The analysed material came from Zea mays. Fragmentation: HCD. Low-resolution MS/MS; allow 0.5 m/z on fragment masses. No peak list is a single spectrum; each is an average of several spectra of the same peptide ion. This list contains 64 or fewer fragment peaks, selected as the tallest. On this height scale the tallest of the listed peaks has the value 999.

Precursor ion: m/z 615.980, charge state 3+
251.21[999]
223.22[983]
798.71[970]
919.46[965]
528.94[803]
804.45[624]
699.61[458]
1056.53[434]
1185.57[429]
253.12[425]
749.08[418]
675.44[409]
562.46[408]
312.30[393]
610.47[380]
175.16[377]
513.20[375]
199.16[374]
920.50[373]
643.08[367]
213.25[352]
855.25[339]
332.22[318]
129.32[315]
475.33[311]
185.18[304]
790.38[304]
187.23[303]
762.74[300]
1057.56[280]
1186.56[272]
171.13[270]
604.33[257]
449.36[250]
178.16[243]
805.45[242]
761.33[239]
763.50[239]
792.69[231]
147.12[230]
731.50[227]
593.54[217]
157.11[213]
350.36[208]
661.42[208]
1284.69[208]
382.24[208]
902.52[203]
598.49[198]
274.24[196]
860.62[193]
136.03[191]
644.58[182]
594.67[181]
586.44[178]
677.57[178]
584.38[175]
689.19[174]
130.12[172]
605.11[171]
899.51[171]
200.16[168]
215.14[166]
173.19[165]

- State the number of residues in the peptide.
  Number of residues: 15.

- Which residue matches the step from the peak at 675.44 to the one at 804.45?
  Spacing 129.01 -> glutamate (E), residue mass 129.04.

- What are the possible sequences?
  HLVVLVEHDEAEWNR - very strong

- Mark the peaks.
  157.11 y1-H2O; 175.16 y1; 223.22 a2; 251.21 b2; 350.36 b3; 449.36 b4; 475.33 y3; 528.94 y8^2+; 562.46 b5; 584.38 y9-H2O^2+; 586.44 b10^2+ or y4-H2O; 593.54 y9^2+; 604.33 y4; 643.08 y10^2+; 661.42 b6; 675.44 y5; 677.57 b12-H2O^2+; 699.61 y11^2+; 749.08 y12^2+; 798.71 y13^2+; 804.45 y6; 805.45 y6 isotope; 855.25 y14^2+; 919.46 y7; 920.50 y7 isotope; 1056.53 y8; 1057.56 y8 isotope; 1185.57 y9; 1186.56 y9 isotope; 1284.69 y10

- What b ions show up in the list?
  b2, b3, b4, b5 and b6.